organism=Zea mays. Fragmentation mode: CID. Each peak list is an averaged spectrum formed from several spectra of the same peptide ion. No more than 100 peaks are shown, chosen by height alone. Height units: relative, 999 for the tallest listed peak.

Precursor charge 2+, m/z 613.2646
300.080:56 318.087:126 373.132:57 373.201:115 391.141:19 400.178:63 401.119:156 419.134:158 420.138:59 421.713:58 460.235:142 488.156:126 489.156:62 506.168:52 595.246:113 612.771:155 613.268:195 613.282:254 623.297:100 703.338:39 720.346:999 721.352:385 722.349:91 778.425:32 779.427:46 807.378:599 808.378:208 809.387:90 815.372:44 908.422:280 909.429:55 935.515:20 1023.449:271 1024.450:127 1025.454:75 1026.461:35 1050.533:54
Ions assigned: 373.201 (y3 +PEK), 460.235 (y4 +S), 623.297 (y5 +Y), 720.346 (y6 +P), 807.378 (y7 +S), 908.422 (y8 +T), 1023.449 (y9 +D), 318.087 (b3 +SDD), 419.134 (b4 +T), 506.168 (b5 +S), 300.080 (b3-18), 401.119 (b4-18), 488.156 (b5-18), 391.141 (a4), 420.138 (b4 iso1), 489.156 (b5-18 iso1), 721.352 (y6 iso1), 722.349 (y6 iso2), 808.378 (y7 iso1), 809.387 (y7 iso2), 909.429 (y8 iso1), 1024.450 (y9 iso1), 1025.454 (y9 iso2), 1026.461 (y9 iso3)
First choice: SDDTSPYSPEK (almost certain, 99%)
Chemical formula: C51H76N12O23; Theoretical neutral mass: 1224.5146 Da; Share of listed intensity explained: 80%